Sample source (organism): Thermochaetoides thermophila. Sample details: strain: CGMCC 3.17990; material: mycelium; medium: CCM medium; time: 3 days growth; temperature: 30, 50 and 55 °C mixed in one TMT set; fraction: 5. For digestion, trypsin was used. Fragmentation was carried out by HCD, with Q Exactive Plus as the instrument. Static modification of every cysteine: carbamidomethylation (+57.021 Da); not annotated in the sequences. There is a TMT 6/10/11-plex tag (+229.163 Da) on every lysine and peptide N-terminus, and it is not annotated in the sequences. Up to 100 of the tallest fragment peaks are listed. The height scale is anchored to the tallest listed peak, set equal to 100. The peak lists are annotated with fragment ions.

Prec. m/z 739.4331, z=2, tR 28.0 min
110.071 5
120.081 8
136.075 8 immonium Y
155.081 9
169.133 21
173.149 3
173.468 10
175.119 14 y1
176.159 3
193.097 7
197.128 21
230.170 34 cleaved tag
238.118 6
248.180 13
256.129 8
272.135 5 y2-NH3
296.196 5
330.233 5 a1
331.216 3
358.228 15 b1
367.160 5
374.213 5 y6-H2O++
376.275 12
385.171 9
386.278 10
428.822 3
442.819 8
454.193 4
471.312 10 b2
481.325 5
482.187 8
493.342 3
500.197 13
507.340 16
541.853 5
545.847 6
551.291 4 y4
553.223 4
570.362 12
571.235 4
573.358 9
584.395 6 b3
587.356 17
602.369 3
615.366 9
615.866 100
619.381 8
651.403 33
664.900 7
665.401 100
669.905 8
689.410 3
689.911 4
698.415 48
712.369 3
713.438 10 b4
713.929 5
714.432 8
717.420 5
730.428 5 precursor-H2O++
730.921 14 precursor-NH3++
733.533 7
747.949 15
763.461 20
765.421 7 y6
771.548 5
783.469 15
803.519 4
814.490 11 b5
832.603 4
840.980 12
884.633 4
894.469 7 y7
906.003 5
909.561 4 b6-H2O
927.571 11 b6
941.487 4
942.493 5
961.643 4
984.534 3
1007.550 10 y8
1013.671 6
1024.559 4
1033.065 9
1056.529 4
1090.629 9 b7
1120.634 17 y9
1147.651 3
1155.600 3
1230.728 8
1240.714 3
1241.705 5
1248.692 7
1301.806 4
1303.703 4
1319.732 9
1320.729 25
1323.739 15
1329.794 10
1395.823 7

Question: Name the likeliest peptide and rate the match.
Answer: QLLETLYVNR
Reliability: very high

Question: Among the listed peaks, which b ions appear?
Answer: b1, b2, b3, b4, b5, b6 and b7.

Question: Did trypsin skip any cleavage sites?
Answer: Missed cleavages: none.

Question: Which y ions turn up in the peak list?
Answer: y1, y4, y6, y7, y8 and y9.